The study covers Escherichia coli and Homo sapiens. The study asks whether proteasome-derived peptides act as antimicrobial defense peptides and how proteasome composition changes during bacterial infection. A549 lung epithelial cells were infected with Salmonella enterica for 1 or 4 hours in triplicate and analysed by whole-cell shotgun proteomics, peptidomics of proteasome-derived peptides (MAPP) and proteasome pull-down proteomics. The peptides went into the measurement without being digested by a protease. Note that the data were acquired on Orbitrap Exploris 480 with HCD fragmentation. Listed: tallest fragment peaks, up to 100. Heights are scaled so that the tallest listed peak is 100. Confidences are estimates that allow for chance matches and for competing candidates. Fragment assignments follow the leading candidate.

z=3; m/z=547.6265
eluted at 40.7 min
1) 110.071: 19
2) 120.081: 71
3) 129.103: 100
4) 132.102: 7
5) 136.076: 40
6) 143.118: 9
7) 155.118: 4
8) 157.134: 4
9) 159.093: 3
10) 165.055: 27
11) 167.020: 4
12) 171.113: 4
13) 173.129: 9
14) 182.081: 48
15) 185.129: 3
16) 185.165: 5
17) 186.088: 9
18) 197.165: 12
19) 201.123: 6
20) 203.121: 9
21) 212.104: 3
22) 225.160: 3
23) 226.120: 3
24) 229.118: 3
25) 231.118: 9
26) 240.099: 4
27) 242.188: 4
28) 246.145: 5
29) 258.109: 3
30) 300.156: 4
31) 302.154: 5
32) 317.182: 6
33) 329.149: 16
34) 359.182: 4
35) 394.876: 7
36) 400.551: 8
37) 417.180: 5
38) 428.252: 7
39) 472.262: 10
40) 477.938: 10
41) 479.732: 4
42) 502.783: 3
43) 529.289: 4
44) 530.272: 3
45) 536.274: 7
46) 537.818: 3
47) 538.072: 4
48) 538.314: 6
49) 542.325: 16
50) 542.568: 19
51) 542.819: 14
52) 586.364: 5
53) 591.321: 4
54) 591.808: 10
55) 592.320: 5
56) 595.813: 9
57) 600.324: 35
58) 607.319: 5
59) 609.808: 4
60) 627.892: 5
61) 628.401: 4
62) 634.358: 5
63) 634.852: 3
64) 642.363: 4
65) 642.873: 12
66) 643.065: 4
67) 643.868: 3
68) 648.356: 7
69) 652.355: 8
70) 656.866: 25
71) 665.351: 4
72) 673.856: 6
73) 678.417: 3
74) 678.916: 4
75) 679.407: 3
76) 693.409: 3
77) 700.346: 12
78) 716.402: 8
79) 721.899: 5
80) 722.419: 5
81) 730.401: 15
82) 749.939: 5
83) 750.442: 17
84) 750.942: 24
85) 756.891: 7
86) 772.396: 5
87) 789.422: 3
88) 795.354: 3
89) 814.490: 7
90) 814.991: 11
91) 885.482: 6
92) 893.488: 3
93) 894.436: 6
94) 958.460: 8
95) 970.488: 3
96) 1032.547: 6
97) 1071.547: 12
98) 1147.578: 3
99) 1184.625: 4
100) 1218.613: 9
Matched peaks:
182.08	y1 +Y
329.15	y2 +F
607.32	y10 2+
700.35	y12 2+ +AD
756.89	y13 2+ +I
242.19	b2 +KI
428.25	b4 +AD
600.32	b11 2+
656.87	b12 2+ +I
730.40	b13 2+ +F
225.16	b2-NH3
591.32	b11-H2O 2+
591.81	b11-NH3 2+
648.36	b12-NH3 2+
300.16	internal IAD
120.08	imm(F)
136.08	imm(Y)
Shortlist:
1. KIADGSVKREDIFY (prob. 0.99)
Modifications: none
Elemental formula: C74H117N19O23
Bonds covered: 6 of 13
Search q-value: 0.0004
Precursor neutral mass: 1639.858 Da